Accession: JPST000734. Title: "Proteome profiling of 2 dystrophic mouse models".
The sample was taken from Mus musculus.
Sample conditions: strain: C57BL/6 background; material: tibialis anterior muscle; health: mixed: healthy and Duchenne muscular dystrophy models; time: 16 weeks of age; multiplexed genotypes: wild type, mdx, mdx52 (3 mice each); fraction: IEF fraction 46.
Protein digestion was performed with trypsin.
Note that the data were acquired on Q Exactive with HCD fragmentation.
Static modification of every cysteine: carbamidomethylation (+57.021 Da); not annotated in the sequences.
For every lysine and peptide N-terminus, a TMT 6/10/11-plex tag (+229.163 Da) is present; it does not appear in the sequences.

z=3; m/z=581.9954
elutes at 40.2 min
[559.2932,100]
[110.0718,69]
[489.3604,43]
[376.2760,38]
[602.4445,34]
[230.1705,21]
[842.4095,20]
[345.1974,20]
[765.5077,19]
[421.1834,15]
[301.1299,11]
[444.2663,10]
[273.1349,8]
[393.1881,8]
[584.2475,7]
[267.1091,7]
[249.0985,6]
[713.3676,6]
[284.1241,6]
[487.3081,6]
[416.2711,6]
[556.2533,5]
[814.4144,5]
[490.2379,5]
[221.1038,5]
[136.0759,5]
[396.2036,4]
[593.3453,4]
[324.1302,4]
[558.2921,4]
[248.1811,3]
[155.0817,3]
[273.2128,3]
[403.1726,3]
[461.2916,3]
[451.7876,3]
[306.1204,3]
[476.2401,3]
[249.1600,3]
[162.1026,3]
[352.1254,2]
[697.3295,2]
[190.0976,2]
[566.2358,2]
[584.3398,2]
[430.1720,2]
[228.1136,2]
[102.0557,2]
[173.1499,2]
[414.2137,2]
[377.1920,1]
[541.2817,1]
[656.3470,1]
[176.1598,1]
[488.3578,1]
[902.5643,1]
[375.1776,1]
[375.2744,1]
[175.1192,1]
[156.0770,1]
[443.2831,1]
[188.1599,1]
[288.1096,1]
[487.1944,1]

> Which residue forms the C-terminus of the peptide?
Lysine, written K.

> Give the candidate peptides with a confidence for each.
DVDPGEHYIIK
Probability: 0.99

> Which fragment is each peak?
imm E = 102.06; imm H = 110.07; imm Y = 136.08; PG internal = 155.08; tag ion = 230.17; EH-H2O internal = 249.10; EH internal = 267.11; HY-CO internal = 273.13; PGE internal = 284.12; HY internal = 301.13; GEH-H2O internal = 306.12; GEH internal = 324.13; b1+ = 345.20; y1+ = 376.28; HYI internal = 414.21; a2+ = 416.27; PGEH internal = 421.18; EHY internal = 430.17; b2+ = 444.27; y5++ = 451.79; GEHY internal = 487.19; y2+ = 489.36; b7++ = 490.24; b3-H2O+ = 541.28; b3+ = 559.29; PGEHY internal = 584.25; y8-H2O++ = 584.34; y8++ = 593.35; y3+ = 602.44; b4+ = 656.35; PGEHYI internal = 697.33; b5+ = 713.37; y4+ = 765.51; a6+ = 814.41; b6+ = 842.41; y5+ = 902.56